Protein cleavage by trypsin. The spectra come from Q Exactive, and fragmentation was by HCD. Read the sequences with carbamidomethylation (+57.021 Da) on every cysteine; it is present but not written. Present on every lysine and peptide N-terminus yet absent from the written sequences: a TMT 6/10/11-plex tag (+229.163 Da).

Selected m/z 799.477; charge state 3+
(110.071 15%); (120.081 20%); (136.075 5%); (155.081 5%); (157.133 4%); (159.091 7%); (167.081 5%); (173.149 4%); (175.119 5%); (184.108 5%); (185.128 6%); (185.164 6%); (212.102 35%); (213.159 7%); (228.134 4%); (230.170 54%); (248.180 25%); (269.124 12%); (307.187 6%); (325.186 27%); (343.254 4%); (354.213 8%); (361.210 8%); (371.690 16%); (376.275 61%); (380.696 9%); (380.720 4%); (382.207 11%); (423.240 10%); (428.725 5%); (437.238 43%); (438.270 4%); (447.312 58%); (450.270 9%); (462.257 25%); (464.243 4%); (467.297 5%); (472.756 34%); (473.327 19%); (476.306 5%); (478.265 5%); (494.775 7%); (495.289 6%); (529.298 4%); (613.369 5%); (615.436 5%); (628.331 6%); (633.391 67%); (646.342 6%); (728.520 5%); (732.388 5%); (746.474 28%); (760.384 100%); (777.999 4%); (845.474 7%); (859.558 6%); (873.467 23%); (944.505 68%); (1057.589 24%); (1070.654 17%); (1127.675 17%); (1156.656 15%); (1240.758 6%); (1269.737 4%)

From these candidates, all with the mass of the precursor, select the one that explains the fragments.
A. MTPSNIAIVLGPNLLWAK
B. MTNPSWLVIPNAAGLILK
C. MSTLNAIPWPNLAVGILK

Choice A (MTPSNIAIVLGPNLLWAK).

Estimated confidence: 99%
Labelled peaks: 376.275 = y1, 447.312 = y2, 633.391 = y3, 746.474 = y4, 859.558 = y5, 1070.654 = y7, 1127.675 = y8, 1240.758 = y9, 613.369 = y15+++, 361.210 = b1, 462.257 = b2, 646.342 = b4, 760.384 = b5, 873.467 = b6, 944.505 = b7, 1057.589 = b8, 1156.656 = b9, 1269.737 = b10, 628.331 = b4-H2O, 732.388 = a5, 845.474 = a6, 155.081 = int GP, 157.133 = int IA-CO, 184.108 = int PN-CO, 185.128 = int IA, 185.164 = int IV-CO, 212.102 = int PN, 213.159 = int IV, 228.134 = int NI, 269.124 = int GPN, 325.186 = int PNL, 382.207 = int LGPN, 438.270 = int PNLL, 159.091 = imm(W), 230.170 = tag ion